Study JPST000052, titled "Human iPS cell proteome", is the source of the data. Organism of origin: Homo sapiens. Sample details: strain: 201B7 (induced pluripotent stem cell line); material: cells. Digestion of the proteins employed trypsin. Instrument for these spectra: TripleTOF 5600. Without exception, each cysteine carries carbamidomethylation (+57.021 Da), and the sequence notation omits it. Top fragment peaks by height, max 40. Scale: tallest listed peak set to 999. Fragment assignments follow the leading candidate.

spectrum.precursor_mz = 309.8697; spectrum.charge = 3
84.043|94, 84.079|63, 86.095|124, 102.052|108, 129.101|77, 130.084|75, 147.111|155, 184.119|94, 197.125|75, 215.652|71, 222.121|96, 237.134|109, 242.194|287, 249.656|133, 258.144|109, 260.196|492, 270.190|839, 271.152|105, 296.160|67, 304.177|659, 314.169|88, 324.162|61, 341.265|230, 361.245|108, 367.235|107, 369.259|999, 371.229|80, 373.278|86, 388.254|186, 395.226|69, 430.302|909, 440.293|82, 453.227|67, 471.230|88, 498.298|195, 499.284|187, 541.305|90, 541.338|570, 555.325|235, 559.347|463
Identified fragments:
ion	m/z
imm. E-H2O	84.043
imm. K-NH3	84.079
imm. L/I	86.095
y1-H2O+	129.101
y1-NH3+	130.084
y1+	147.111
y4++	215.652
a2+	242.194
b4++	249.656
y2+	260.196
b2+	270.190
a3+	341.265
b3+	369.259
y3+	373.278
y4+	430.302
b4+	498.298
y5-H2O+	541.338
b5+	555.325
y5+	559.347
Hits:
#1 RIVEGILK	near certain
Modifications: none | Elemental formula: C42H78N12O11 | Calculated monoisotopic mass: 926.5913 Da | Share of listed intensity explained: 70% | Backbone bonds with an ion: 6 of 7 | Measured neutral mass: 926.587 Da | Order taken from the database: R1-I2